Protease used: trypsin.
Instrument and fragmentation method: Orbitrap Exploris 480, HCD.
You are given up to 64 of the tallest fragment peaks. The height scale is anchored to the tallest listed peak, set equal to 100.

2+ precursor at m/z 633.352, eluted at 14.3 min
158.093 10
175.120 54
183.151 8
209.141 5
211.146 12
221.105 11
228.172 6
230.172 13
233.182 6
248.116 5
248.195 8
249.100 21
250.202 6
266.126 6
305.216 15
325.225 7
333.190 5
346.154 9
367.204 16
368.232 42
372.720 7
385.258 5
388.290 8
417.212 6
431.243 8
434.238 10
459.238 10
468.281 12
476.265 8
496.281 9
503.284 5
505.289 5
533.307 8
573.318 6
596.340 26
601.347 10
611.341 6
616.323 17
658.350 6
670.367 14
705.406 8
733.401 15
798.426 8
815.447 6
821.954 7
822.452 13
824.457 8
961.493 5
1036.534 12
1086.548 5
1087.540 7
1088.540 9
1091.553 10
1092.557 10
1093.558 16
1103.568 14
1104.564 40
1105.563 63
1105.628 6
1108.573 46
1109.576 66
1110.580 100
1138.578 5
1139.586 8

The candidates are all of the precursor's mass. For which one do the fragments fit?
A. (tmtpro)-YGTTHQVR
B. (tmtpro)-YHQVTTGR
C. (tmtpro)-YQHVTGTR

C, which is (tmtpro)-YQHVTGTR.

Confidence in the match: confident
Annotated peaks: y1-NH3 (158.093) | y1 (175.120) | whole tag (305.216) | y3 (333.190) | y4-NH3 (417.212) | y4 (434.238) | b1 (468.281) | y5 (533.307) | b2 (596.340) | y6 (670.367) | a3 (705.406) | b3 (733.401) | y7 (798.426) | b4-NH3 (815.447)